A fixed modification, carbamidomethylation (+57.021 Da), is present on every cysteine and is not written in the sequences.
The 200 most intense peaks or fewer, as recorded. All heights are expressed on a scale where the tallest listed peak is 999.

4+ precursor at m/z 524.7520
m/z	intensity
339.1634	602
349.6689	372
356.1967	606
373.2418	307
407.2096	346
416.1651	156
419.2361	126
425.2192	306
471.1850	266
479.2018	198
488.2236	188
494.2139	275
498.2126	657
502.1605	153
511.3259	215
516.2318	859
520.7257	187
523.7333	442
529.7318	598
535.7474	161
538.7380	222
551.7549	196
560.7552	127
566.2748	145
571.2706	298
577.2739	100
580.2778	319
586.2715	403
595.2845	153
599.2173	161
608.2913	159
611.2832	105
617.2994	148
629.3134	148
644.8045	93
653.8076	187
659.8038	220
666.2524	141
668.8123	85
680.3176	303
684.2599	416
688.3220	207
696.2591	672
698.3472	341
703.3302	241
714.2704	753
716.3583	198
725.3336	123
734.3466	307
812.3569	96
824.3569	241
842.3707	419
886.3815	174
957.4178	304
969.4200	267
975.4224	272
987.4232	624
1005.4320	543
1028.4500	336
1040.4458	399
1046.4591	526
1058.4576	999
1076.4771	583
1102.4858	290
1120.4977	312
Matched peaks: b4 = 516.23; b4-18 = 498.21; b3 = 356.20; b3-17 = 339.16; b6-18 = 698.35; y10 = 1120.50; y13^2 = 734.35; y10-18 = 1102.49; b6 = 716.36; y10-18^2 = 551.75; y11-18^2 = 608.29; y11^2 = 617.30; b5 = 629.31; y10^2 = 560.76; int SFIA = 419.24; y13-18^2 = 725.33
Possible sequences: {"QVQCISFIAYKPPSFTDA, carrying an aluminium ion in place of three protons (+23.958 Da) at an undetermined site": "possible"}

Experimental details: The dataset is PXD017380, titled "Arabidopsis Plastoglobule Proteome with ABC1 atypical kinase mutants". The sample is from Arabidopsis thaliana. Conditions of this sample: strain: Col-0; time: 2.5 weeks growth; medium: soil, 16 hour photoperiod. The protease used was trypsin. The instrument used was Q Exactive.